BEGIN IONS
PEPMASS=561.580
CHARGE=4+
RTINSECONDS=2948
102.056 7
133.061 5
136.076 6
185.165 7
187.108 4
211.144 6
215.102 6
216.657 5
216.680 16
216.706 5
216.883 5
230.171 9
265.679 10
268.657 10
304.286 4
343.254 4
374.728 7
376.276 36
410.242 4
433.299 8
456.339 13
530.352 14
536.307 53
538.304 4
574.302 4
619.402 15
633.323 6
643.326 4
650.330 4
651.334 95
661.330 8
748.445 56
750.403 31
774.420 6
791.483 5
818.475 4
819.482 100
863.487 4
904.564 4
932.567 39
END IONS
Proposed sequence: [TMT6plex]-ESQSILTPLVSLDTPGK[TMT6plex]
Confidence: highly likely, 90%
Competing matches: none close
Elemental formula: C94[13C]8H173N21[15N]2O32 | Calculated mass: 2242.2826 Da | Intensity explained: 17% | Backbone bonds with an ion: 6 of 16 | Neutral mass: 2242.291 Da
Peak identities:
  102.056 imm. E
  230.171 cleaved tag
  265.679 y3++
  376.276 y1
  433.299 y2
  530.352 y3
  574.302 b3
  643.326 b4-H2O
  661.330 b4
  774.420 b5

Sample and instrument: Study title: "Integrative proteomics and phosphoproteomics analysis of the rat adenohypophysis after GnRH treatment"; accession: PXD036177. The sample was taken from Rattus norvegicus. Experimental condition: material: adenohypophysis; multiplexed conditions: negative control and GnRH (gonadorelin) treated. Proteins were cut into peptides with trypsin. Measured on Q Exactive HF (HCD).